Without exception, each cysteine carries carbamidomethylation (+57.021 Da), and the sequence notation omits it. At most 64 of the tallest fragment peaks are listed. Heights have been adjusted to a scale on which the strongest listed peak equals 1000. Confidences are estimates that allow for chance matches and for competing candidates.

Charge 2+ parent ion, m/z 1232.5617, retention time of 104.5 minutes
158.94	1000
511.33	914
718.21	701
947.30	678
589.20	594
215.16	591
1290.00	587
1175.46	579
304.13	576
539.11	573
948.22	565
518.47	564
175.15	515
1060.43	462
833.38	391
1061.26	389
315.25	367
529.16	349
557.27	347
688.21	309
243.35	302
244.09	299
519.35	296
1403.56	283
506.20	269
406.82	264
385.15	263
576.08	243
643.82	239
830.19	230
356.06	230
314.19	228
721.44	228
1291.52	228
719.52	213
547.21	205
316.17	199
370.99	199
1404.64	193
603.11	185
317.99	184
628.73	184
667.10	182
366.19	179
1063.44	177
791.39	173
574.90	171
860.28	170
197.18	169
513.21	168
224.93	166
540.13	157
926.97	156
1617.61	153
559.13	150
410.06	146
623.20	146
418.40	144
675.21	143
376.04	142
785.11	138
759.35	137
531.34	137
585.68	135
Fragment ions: 175.15: y1, 304.13: y2, 518.47: y4, 589.20: y5, 718.21: y6, 833.38: y7, 947.30: y8, 1060.43: y9, 243.35: b2, 314.19: b3, 370.99: b4, 557.27: b5, 688.21: b6, 1175.46: b10, 224.93: b2-H2O, 539.11: b5-H2O, 830.19: b7-H2O, 215.16: a2, 529.16: a5, 158.94: immonium W, 540.13: b5-H2O 13C, 1061.26: y9 13C
Assignment: ELAGWMCDVLDNINDEATIER
Probability correct: 99%
Share of listed intensity explained: 50%
Backbone bonds with an ion: 14 of 20
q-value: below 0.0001
Observed mass: 2463.109 Da

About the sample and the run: Species: Salmonella phage SPN3US. Conditions of this sample: material: cells; medium: M9CA medium with glucose. enzyme=trypsin. The mass spectrometer was Orbitrap Fusion Lumos. Expect fragment mass errors of up to 0.5 m/z.